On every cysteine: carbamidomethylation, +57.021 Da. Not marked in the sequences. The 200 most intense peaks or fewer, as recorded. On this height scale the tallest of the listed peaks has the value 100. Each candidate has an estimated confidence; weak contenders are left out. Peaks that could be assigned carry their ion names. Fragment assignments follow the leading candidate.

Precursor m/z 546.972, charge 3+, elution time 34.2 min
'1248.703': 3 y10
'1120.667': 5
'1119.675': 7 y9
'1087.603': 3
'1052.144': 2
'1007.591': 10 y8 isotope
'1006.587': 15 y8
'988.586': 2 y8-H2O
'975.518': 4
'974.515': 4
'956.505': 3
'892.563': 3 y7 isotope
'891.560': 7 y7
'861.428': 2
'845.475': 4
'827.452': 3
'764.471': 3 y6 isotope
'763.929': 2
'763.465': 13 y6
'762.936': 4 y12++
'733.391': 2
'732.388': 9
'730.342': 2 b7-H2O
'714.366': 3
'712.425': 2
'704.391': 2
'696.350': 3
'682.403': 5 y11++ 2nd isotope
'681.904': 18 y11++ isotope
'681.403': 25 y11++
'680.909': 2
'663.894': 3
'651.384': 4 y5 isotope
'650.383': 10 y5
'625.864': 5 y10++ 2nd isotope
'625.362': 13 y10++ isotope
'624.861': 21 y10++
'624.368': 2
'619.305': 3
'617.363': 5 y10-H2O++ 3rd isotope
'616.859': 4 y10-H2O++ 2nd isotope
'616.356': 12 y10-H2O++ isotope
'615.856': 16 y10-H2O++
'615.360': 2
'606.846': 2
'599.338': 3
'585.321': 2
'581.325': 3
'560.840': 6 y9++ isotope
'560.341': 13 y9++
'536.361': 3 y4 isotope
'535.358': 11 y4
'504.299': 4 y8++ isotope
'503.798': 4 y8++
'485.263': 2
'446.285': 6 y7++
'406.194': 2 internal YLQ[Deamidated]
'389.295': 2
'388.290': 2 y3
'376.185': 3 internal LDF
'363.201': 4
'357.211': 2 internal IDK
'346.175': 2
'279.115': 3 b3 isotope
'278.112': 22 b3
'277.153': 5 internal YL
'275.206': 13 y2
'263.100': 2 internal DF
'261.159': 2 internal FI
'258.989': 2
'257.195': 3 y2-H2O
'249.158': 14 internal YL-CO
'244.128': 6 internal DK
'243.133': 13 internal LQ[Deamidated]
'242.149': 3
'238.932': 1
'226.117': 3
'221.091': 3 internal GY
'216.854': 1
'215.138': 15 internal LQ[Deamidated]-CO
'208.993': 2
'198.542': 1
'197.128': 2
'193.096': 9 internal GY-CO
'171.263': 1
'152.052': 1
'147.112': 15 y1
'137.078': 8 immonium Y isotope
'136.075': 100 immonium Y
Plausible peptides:
#1 GGYLQ[Deamidated]IDKLDFIKK, 98%
PTMs: deamidation on Q5; Molecular formula: C77H123N17O22; Share of listed intensity explained: 82%; Cleavages seen: 12 of 13; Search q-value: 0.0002; From protein: Porin (Fjoh_1779, A5FJ03); Residues: 141-154; Protein's organism: Flavobacterium johnsoniae; Precursor neutral mass: 1637.894 Da; Order taken from the database: none

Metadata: Taxon: Flavobacterium johnsoniae UW101. Experimental condition: strain: UW101; material: soluble fraction; extract: SDS-PAGE gel bands, trypsin digest. Digestion was done with trypsin. MS/MS acquired on Orbitrap Fusion Lumos.